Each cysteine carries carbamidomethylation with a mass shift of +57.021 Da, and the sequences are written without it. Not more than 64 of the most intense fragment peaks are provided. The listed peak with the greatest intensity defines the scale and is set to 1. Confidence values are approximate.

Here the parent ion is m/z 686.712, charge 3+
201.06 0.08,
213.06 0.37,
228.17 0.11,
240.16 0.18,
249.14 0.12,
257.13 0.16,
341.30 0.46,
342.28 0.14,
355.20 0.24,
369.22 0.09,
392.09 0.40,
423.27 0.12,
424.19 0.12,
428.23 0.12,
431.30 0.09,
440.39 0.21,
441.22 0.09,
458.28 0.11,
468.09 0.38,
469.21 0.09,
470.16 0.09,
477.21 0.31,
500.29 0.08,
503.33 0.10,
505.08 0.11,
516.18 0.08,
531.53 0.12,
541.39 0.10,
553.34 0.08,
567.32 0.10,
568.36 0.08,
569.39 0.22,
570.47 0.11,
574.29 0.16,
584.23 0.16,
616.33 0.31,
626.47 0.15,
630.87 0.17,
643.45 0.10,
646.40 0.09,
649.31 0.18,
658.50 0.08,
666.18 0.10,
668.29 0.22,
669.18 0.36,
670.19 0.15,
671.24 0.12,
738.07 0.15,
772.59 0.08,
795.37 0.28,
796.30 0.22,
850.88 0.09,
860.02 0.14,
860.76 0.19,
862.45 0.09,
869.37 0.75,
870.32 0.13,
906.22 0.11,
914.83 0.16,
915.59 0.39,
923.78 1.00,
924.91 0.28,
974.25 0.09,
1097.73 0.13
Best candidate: LVQQDLTDTLATLDKIDR (probable, 90%)
Calculated mass: 2057.1004 Da
Backbone bonds with an ion: 7 of 17
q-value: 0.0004
Species: Escherichia coli
Assignments: [(646.40, "y5"), (630.87, "y11^2"), (738.07, "y13^2"), (795.37, "y14^2"), (923.78, "y16^2"), (616.33, "y16^3"), (649.31, "y17^3"), (213.06, "b2"), (341.30, "b3"), (584.23, "b5")]

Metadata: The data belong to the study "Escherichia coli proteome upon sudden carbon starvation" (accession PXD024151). Organism(s): Escherichia coli. The study compares the proteome of Escherichia coli in exponential growth in LB with cells that were suddenly shifted to carbon-free M9 salts for 4 hours. Each condition has two biological replicates, analysed label-free. Conditions of this sample: material: cells. The digestion used trypsin. The fragmentation method was CID, and the measurements were made on LTQ Orbitrap Elite. Fragment tolerance: 0.5 m/z.